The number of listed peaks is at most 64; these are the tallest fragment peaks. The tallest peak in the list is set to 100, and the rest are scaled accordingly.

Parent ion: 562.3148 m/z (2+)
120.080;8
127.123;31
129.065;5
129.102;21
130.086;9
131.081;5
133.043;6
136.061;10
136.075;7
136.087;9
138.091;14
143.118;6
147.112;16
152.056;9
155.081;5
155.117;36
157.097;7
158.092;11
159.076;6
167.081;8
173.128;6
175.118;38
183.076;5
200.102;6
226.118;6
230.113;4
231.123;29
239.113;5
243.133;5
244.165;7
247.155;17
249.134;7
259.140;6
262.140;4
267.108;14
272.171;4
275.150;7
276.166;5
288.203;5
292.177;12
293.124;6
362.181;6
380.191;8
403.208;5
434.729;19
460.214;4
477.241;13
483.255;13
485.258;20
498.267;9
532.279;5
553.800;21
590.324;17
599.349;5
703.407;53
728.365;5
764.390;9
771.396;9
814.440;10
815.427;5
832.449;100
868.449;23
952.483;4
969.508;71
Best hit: [+26.0157]-KHELLNSTR
Confidence: good, 90%
PTMs: an acetaldehyde adduct on the N-terminus | Mass error: +0.4 ppm | Share of listed intensity explained: 59% | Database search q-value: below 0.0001 | Source protein: General transcription factor II-I (GTF2I, P78347) | Organism: Homo sapiens | Measured neutral mass: 1122.615 Da | Order not shown by the fragments: N6-S7
Fragment annotation:
ion	m/z
a1	127.123
b1	155.117
y1-NH3	158.092
y1	175.118
int HE-CO	239.113
int EL	243.133
y2-NH3	259.140
int HE	267.108
b2-NH3	275.150
y2	276.166
b2	292.177
int HEL-H2O	362.181
int HEL	380.191
b3-H2O	403.208
y4-NH3	460.214
y4	477.241
y8^2+	485.258
parent-NH3^2+	553.800
y5	590.324
y6	703.407
y7-H2O	814.440
y7-NH3	815.427
y7	832.449
y8-NH3	952.483
y8	969.508

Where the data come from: Species sampled: Homo sapiens. The sample: strain: OCI-AML5; material: cells. The digest was prepared with trypsin. Mass spectrometer: Q Exactive HF. Fragmentation method: HCD.